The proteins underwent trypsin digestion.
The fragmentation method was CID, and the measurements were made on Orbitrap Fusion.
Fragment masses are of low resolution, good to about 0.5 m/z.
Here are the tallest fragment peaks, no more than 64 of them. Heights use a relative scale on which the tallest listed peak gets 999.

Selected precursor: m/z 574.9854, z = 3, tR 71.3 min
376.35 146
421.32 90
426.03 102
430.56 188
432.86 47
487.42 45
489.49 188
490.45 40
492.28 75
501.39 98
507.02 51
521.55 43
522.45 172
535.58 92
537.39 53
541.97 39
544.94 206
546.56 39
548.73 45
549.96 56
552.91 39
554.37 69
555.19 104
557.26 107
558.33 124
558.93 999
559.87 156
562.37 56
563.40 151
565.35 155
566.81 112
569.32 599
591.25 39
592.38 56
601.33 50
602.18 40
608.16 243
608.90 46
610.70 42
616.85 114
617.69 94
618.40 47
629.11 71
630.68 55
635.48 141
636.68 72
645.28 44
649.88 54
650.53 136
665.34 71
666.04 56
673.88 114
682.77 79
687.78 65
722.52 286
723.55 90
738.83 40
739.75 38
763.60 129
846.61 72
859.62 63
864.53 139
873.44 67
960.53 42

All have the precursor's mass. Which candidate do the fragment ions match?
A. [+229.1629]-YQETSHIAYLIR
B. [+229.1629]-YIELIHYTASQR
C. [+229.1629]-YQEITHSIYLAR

C
b and y ions matched: 7 for A, 5 for B and 18 for C.

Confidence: 0.99
Ion assignments: 522.45 is y4+; 635.48 is y5+; 722.52 is y6+; 859.62 is y7+; 430.56 is y7++; 537.39 is y9++; 666.04 is y11++; 650.53 is b3+; 763.60 is b4+; 864.53 is b5+; 501.39 is b6++; 544.94 is b7++; 846.61 is b5-H2O+; 569.32 is precursor-H2O+++; 636.68 is y5+ M+1; 723.55 is y6+ M+1